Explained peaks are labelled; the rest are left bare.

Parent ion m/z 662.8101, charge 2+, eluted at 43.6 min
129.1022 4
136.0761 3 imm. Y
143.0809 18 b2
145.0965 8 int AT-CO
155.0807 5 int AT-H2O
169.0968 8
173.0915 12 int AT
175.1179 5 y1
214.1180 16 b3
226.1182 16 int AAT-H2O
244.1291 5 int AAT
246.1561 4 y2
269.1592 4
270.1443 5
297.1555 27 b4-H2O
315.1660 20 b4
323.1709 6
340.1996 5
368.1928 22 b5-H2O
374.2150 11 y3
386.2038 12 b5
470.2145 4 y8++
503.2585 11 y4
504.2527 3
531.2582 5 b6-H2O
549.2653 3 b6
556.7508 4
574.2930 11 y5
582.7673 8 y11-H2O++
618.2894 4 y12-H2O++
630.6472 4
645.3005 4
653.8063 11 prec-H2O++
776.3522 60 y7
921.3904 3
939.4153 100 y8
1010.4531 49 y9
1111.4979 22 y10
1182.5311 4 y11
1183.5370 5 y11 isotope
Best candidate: AAATAYDSAEQAR
Confidence: secure
Could also be: none
Elemental formula: C54H85N17O22; Calculated mass: 1323.6055 Da; Source protein: Homoserine dehydrogenase (WMQ36_24750, A0ABV1DCR4); Organism: Enterocloster hominis; Neutral mass: 1323.606 Da

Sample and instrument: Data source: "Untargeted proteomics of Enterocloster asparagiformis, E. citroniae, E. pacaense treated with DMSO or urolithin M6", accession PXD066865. Sample details: material: cell lysate; treatment: vehicle (DMSO); time: 4 h. Cleaved with trypsin. Instrument for these spectra: Orbitrap Fusion.